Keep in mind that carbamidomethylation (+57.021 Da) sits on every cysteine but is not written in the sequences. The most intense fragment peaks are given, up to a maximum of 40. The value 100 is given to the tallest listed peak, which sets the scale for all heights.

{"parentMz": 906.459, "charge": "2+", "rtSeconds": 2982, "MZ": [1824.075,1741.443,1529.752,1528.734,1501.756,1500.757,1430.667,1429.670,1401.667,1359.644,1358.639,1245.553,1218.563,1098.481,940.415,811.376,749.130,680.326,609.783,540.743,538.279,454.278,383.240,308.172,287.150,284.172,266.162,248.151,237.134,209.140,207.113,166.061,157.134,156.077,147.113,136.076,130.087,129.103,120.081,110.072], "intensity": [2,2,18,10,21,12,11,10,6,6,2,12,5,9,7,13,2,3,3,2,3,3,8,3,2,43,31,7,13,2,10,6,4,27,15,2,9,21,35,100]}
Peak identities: 147.113 -> y1 +K | 284.172 -> y2 +H | 383.240 -> y3 +V | 454.278 -> y4 +A | 538.279 -> b4 | 811.376 -> b7 +ASD | 940.415 -> b8 +E | 1098.481 -> b10 +TG | 1245.553 -> b11 +F | 1358.639 -> b12 +I | 1429.670 -> b13 +A | 1528.734 -> b14 +V | 129.103 -> y1-H2O | 130.087 -> y1-NH3 | 266.162 -> y2-H2O | 540.743 -> b10-H2O++ | 207.113 -> a2 | 1500.757 -> a14 | 209.140 -> int VH-CO | 237.134 -> int VH | 308.172 -> int AVH | 110.072 -> immonium H | 120.081 -> immonium F | 1430.667 -> b13 isotope | 1501.756 -> a14 isotope
Putative peptide: SFFRASDETGFIAVHK [very high]
PTMs: none; Elemental formula: C83H122N22O24; Calculated monoisotopic mass: 1810.9002 Da; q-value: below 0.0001; From protein: Bifunctional epoxide hydrolase 2 (Ephx2, P34914); Order not fixed by the main ion series: S1-R4, A5-D7, T9-G10

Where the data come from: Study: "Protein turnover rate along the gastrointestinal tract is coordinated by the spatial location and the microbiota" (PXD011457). Taxonomy: Mus musculus. The study measures protein turnover and expression of intestinal epithelial cell proteins in mice by in vivo stable isotope labelling over time. Five intestinal segments are compared, and germ-free mice are compared with conventionally raised mice. Epithelial cells were lysed in boiling SDS buffer, digested with LysC by FASP and fractionated by SAX into pH fractions. Mucus samples were prepared by FASP with guanidinium chloride. Analysis was by nanoLC-MS/MS on a Q Exactive. Sample details: fraction: SAX fraction pH 3. Fragment ions were generated by HCD.